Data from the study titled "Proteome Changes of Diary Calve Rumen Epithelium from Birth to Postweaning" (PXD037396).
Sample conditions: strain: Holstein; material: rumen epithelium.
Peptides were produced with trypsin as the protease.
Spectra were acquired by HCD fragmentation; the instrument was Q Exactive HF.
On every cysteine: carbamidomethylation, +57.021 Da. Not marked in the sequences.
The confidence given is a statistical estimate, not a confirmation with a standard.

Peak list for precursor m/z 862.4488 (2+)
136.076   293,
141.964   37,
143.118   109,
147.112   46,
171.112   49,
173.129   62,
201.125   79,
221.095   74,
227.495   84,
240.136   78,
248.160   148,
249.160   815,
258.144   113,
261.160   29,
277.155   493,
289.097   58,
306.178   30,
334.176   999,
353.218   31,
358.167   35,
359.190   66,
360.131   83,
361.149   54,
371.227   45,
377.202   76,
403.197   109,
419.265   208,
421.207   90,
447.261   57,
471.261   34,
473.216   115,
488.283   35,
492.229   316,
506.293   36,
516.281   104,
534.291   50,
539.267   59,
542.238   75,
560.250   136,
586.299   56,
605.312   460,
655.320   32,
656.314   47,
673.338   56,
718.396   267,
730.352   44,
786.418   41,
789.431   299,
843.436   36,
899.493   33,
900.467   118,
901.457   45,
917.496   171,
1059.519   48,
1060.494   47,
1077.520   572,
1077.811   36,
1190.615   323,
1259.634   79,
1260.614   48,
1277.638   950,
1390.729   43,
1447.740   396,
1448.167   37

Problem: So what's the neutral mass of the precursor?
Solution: From (m/z − 1.00728) × 2 we get 1722.883 Da.

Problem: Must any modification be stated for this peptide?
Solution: None to report.

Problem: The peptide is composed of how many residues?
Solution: 15 residues.

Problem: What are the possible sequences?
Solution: {"LYGISLCQAILDETK": 0.99}

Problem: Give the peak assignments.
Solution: 147.112 (y1), 248.160 (y2), 377.202 (y3), 492.229 (y4), 605.312 (y5), 718.396 (y6), 789.431 (y7), 917.496 (y8), 1077.520 (y9), 539.267 (y9(2+)), 1190.615 (y10), 1277.638 (y11), 1390.729 (y12), 1447.740 (y13), 277.155 (b2), 334.176 (b3), 447.261 (b4), 534.291 (b5), 359.190 (y3-H2O), 899.493 (y8-H2O), 900.467 (y8-NH3), 1059.519 (y9-H2O), 1060.494 (y9-NH3), 1259.634 (y11-H2O), 1260.614 (y11-NH3), 516.281 (b5-H2O), 249.160 (a2), 306.178 (a3), 419.265 (a4), 506.293 (a5), 143.118 (GI-CO internal), 171.112 (GI internal), 173.129 (IS-CO internal), 201.125 (IS internal), 258.144 (GIS internal), 289.097 (CQ internal), 360.131 (CQA internal), 371.227 (GISL internal), 421.207 (YGIS internal), 473.216 (LCQA internal), 136.076 (Y immonium)

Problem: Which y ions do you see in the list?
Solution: y1, y2, y3, y4, y5, y6, y7, y8, y9, y10, y11, y12 and y13.

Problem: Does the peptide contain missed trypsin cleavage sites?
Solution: It has none.

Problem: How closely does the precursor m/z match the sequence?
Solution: Using the theoretical m/z of 862.4504, one obtains an error of -1.8 ppm.